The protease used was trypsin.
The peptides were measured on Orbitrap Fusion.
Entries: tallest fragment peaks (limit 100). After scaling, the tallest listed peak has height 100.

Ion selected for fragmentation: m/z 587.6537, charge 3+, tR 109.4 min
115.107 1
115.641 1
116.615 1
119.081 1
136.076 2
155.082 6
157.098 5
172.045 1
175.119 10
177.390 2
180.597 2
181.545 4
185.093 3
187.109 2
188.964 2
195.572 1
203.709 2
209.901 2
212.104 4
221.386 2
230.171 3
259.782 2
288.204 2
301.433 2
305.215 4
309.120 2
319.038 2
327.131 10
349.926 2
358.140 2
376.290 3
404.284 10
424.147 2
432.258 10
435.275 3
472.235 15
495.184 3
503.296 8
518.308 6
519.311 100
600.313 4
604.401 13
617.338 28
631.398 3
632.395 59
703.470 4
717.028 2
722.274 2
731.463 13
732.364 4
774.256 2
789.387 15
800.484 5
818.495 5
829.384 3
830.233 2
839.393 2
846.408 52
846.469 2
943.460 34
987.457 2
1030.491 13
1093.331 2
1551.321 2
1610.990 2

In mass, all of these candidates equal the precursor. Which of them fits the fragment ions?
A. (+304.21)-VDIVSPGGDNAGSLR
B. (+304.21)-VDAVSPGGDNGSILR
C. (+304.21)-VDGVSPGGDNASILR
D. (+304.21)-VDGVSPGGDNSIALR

(+304.21)-VDIVSPGGDNAGSLR, option A.

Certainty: very high, 99%
Assignments:
- 155.082: int PG
- 157.098: int SP-CO
- 175.119: y1
- 185.093: int SP
- 187.109: int VS
- 212.104: int PGG
- 288.204: y2
- 305.215: intact tag
- 327.131: int PGGD
- 376.290: a1
- 404.284: b1
- 432.258: y4
- 472.235: y10²⁺
- 503.296: y5
- 519.311: b2
- 600.313: y6-NH3
- 604.401: a3
- 617.338: y6
- 632.395: b3
- 703.470: a4
- 731.463: b4
- 732.364: y7
- 789.387: y8
- 800.484: b5-H2O
- 818.495: b5
- 829.384: y9-NH3
- 846.408: y9
- 943.460: y10
- 1030.491: y11